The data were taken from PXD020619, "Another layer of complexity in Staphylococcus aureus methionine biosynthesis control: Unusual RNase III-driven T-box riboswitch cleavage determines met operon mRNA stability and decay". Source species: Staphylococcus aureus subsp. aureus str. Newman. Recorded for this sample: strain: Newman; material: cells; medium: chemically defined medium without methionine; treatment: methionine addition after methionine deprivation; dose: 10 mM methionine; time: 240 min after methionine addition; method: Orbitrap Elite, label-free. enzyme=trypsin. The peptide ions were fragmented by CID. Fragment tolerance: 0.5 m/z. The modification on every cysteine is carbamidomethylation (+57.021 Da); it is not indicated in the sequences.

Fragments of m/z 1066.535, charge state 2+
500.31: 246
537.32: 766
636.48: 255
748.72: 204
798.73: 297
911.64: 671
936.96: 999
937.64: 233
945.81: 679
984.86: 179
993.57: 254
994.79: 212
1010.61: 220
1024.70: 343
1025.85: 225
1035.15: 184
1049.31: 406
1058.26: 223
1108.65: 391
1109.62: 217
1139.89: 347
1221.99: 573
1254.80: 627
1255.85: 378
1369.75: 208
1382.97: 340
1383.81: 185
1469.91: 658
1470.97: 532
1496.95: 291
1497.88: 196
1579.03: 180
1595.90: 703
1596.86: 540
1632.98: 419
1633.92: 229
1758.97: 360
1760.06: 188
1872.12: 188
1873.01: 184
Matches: {"LEQEYSKDDIFQVYLNK": "near certain"}
Modified residues: none
Explained intensity: 72%
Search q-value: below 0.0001
Protein match: Penicillin binding protein 2 (pbpB, A0A0H3KCS5)
Protein positions: 178-194
Organism: Staphylococcus aureus
Order not shown by the fragments: L1-E2, Q3-E4, F11-Q12, N16-K17
Fragment matches:
500.31 → b(4)
537.32 → y(4)
636.48 → y(5)
798.73 → b(13)^2+
911.64 → y(7)
945.81 → y(15)^2+
993.57 → b(8)
1024.70 → y(8)
1025.85 → y(8) M+1
1108.65 → b(9)
1109.62 → b(9) M+1
1139.89 → y(9)
1254.80 → y(10)
1255.85 → y(10) M+1
1382.97 → y(11)
1383.81 → y(11) M+1
1469.91 → y(12)
1470.97 → y(12) M+1
1496.95 → b(12)
1497.88 → b(12) M+1
1595.90 → b(13)
1596.86 → b(13) M+1
1632.98 → y(13)
1633.92 → y(13) M+1
1758.97 → b(14)
1760.06 → b(14) M+1
1872.12 → b(15)